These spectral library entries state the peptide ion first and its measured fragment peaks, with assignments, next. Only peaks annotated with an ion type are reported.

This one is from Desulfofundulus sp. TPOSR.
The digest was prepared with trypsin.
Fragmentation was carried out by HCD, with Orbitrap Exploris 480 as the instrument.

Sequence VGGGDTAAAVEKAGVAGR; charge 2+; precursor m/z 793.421
129.102	5	a(2)
157.098	5	b(2)
175.120	6	y(1)
232.141	7	y(2)
287.099	15	int. GGGD
303.178	17	y(3)
368.159	4	b(5)-H2O
386.168	19	b(5)
459.270	24	y(5)
469.205	10	b(6)-H2O
479.280	4	y(10)++
487.217	10	b(6)
514.798	6	y(11)++
540.244	16	b(7)-H2O
550.316	9	y(12)++
558.253	17	b(7)
600.840	36	y(13)++
611.280	13	b(8)-H2O
629.290	18	b(8)
658.404	38	y(7)
672.334	4	a(9)
682.317	12	b(9)-H2O
686.865	14	y(15)++
700.328	25	b(9)
706.365	4	b(17)++
715.376	28	y(16)++
734.879	5	y(17)-H2O++
743.887	54	y(17)++
781.383	4	b(10)-H2O
784.416	44	prec-H2O++
787.446	74	y(8)
799.398	11	b(10)
886.514	70	y(9)
928.441	6	b(11)
957.552	97	y(10)
1028.589	100	y(11)
1099.624	54	y(12)
1127.570	10	b(13)
1184.599	5	b(14)
1200.674	26	y(13)
1283.667	6	b(15)
1315.697	6	y(14)
1429.743	4	y(16)
1486.768	4	y(17)
Reliability: 99%